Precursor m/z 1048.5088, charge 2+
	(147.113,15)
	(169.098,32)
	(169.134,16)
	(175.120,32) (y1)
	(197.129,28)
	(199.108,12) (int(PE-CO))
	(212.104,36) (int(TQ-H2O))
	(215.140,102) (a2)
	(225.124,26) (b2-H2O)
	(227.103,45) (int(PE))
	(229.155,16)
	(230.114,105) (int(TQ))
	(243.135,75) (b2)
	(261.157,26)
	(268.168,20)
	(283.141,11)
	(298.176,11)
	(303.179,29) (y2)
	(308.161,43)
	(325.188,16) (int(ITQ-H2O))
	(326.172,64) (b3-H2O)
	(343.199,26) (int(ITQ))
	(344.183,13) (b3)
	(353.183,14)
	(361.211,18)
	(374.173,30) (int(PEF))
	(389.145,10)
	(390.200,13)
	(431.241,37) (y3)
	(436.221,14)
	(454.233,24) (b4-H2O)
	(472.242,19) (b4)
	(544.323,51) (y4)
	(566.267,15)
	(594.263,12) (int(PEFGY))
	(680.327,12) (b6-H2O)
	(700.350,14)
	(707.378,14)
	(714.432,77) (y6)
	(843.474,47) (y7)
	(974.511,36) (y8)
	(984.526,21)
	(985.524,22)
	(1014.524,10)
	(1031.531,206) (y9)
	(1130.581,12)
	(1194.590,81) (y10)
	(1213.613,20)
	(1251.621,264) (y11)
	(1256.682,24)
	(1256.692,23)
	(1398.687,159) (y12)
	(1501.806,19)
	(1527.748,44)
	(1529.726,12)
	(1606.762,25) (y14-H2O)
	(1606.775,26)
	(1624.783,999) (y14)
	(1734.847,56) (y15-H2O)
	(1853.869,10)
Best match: EITQPEFGYGMEGLLQQR, near certain, 99%
Modifications: none | Calculated mass: 2095.0044 Da | Precursor mass error: -0.7 ppm | Organism: Enterobacter cloacae | Measured neutral mass: 2095.003 Da | Order not shown by the fragments: E1-I2, P5-E6, G13-L14

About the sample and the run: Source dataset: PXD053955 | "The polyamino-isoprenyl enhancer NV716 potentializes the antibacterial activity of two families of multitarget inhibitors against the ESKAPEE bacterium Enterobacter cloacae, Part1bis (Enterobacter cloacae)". The sample was taken from Enterobacter cloacae. Recorded for this sample: strain: ATCC 23355; material: cell lysate; extract: streptavidin enrichment of click-labelled proteins. Digestion of the proteins employed trypsin. MS/MS acquired on Q Exactive Plus. Multiply charged fragments may be listed at their singly charged m/z, since the data were charge-deconvoluted.